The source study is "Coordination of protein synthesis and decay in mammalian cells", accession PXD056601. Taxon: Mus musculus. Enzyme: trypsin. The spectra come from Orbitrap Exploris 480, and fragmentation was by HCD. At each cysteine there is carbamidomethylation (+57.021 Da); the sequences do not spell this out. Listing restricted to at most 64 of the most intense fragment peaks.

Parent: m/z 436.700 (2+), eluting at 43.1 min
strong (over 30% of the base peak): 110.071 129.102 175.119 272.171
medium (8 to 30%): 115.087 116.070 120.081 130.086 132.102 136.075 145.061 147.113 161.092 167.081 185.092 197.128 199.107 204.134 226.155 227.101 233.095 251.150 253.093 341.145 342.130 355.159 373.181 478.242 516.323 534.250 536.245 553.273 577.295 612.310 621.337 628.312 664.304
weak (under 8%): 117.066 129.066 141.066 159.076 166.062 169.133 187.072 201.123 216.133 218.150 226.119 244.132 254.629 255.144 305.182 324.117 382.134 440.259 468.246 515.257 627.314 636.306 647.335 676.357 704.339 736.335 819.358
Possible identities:
* EMPQDPR | 95%
Theoretical neutral mass: 871.3858 Da | Intensity explained: 24% | Protein: Small glutamine-rich tetratricopeptide repeat-containing protein alpha (Sgta, Q8BJU0) | Protein's organism: Mus musculus | Residues whose order the peaks leave open: E1-M2, Q4-D5
Assigned peaks:
ion	m/z
y2	272.17
y1	175.12
PQD internal	341.15
y5	612.31
a2	233.10
y2-NH3	255.14
y4	515.26
Likely co-fragmented peptide: SREYQLNDSAK, charge 3, m/z 437.55; its peaks: y1 147.11, y2 218.15, y3 305.18, b3 373.18, y5 534.25, b4 536.25, y6 647.34, b5 664.30